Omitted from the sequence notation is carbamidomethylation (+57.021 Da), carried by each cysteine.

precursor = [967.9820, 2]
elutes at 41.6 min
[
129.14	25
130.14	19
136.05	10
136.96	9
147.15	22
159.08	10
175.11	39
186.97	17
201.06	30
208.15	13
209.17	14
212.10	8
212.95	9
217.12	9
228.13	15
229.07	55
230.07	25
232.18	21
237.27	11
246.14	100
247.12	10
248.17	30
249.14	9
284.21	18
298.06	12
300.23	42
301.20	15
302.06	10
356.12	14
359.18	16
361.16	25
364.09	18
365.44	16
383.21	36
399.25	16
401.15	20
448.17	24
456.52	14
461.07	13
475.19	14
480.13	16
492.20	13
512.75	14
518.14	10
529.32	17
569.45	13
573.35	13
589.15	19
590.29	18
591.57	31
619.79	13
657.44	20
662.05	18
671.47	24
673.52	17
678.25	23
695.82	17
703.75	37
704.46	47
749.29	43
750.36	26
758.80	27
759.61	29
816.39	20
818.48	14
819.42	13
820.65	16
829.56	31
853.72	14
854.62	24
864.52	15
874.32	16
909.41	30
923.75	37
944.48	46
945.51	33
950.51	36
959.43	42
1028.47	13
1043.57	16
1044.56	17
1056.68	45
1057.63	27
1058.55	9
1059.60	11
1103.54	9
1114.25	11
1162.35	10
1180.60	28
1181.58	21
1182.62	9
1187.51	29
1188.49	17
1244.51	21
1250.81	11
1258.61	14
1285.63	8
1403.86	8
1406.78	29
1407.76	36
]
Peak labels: 175.11 (y1+), 201.06 (a2+), 228.13 (y2-H2O+), 229.07 (b2+), 246.14 (y2+), 300.23 (b3+), 361.16 (y3+), 383.21 (b4-H2O+), 401.15 (b4+), 529.32 (b5+), 589.15 (y5+), 703.75 (y12++), 816.39 (y7+), 818.48 (y14++), 874.32 (b8-H2O+), 944.48 (y8+), 945.51 (y8+ iso1), 959.43 (precursor-H2O++), 1043.57 (y9+), 1180.60 (y10+), 1181.58 (y10+ iso1), 1406.78 (y12+)
Proposed sequence: VEATQPEHVQQVLDDAR [high, 99%]
Modifications: none | Formula: C81H131N25O30 | Calculated mass: 1933.9494 Da | Order not shown by the fragments: V1-E2, P6-E7, Q11-V12, L13-D14

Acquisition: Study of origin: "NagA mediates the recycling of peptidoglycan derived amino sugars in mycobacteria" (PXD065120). organism=Mycolicibacterium smegmatis. Proteolytic enzyme: trypsin. Instrument for these spectra: Orbitrap Fusion. Expect fragment mass errors of up to 0.5 m/z.